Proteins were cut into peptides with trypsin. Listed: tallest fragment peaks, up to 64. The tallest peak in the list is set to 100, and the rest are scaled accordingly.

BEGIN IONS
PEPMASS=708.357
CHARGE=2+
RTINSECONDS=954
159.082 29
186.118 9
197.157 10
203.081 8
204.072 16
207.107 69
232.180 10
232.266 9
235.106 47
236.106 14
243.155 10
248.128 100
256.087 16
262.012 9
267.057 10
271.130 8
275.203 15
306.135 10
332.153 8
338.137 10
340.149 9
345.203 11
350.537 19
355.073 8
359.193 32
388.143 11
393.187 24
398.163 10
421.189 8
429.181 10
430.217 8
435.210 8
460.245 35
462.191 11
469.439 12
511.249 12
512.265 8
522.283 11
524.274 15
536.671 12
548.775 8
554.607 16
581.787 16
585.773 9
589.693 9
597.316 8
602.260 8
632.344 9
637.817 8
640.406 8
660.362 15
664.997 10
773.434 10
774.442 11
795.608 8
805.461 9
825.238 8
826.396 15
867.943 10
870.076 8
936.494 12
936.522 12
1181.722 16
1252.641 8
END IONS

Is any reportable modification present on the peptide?
The answer is no.

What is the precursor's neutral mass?
Taking the proton mass 1.00728 off the m/z and then multiplying by 2 gives 1414.699 Da.

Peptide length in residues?
It contains 13 residues.

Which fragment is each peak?
b2+ (235.106) | y3+ (359.193) | y4+ (460.245) | b5-H2O+ (462.191) | y9++ (512.265) | y6+ (660.362) | y7+ (773.434) | y8+ (936.494) | y12+ (1252.641)

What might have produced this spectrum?
YAASSYLSLTPDK
Certainty: 99%
Runners-up: none in contention

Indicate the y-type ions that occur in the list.
y3, y4, y6, y7, y8, y9 and y12.